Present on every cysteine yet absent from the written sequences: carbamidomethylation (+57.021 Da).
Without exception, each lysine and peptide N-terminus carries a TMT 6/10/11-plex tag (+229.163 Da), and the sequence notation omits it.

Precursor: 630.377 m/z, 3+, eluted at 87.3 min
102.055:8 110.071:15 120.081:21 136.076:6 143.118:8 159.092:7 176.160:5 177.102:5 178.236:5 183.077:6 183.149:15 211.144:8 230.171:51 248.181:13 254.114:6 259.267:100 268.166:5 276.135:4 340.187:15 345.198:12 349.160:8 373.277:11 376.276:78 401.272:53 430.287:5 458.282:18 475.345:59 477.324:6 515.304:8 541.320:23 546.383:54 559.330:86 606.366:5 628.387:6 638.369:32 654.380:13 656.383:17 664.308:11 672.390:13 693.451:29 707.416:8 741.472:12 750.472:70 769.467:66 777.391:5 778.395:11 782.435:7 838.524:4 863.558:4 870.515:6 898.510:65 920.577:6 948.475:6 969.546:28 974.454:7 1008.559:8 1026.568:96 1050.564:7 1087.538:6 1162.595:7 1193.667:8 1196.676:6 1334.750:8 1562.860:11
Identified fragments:
376.276	y1 +K
475.345	y2 +V
546.383	y3 +A
693.451	y4 +F
750.472	y5 +G
863.558	y6 +I
920.577	y7 +G
345.198	b1 +D
458.282	b2 +I
559.330	b3 +T
656.383	b4 +P
769.467	b5 +I
898.510	b6 +E
969.546	b7 +A
1026.568	b8 +G
1196.676	b10 +IG
707.416	y12-H2O²⁺
541.320	b3-H2O
638.369	b4-H2O
1008.559	b8-H2O
430.287	a2
628.387	a4
741.472	a5
870.515	a6
183.149	internal-PI-CO
211.144	internal-PI
276.135	internal-GFA
340.187	internal-PIE
102.055	imm E
120.081	imm F
230.171	cleaved tag
Match: DITPIEAGIGFAVK (prob. 99%)
Monoisotopic mass: 1888.1075 Da
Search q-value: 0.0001
Protein's organism: Bacillus subtilis
Observed mass: 1888.109 Da
Order not shown by the fragments: none

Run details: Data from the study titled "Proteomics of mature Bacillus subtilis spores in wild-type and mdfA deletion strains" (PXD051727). The sample material stems from Bacillus subtilis PY79. Sample conditions: strain: PY79; material: mature spores; extract: high pH reversed-phase peptide fraction; fraction: 5. The protease used was trypsin. Instrument used: Orbitrap Fusion.